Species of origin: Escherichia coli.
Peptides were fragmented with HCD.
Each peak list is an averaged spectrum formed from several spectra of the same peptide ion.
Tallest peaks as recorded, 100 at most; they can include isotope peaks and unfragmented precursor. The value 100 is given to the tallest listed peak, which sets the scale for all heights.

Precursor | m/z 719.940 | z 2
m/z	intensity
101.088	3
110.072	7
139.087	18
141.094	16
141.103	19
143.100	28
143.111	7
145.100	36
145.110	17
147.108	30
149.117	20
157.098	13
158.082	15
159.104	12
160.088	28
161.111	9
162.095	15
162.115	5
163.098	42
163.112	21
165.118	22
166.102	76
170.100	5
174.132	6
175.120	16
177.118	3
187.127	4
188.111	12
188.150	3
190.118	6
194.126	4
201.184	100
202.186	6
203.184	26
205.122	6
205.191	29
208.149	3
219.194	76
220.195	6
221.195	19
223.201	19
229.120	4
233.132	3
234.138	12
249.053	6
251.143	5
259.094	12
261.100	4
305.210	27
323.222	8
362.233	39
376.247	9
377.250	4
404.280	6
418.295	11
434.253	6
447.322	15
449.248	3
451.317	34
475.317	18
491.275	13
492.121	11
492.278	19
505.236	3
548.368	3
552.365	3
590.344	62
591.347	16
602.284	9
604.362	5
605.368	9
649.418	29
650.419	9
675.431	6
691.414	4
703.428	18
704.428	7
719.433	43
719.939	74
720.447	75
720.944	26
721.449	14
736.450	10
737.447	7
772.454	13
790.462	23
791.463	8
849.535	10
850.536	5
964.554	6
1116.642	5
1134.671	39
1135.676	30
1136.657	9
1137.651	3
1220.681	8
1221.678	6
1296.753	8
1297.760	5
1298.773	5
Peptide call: [+304.2054]-GLDLSPTK[+304.2054]
Reliability: 99%
From protein: Carbamoyl phosphate synthase large chain (carB, P00968) | Order taken from the database: none
Ion assignments:
720.447: precursor++ isotope
719.939: precursor++
590.344: b3
362.233: b1
451.317: y1
649.418: y3
305.210: tag ion
720.944: precursor++ 2nd isotope
790.462: b5
703.428: b4
475.317: b2
591.347: b3 isotope
447.322: a2
721.449: precursor++ 3rd isotope
772.454: b5-H2O
849.535: y5
736.450: y4
650.419: y3 isotope
791.463: b5 isotope
704.428: b4 isotope
737.447: y4 isotope
964.554: y6
675.431: a4
850.536: y5 isotope
552.365: y2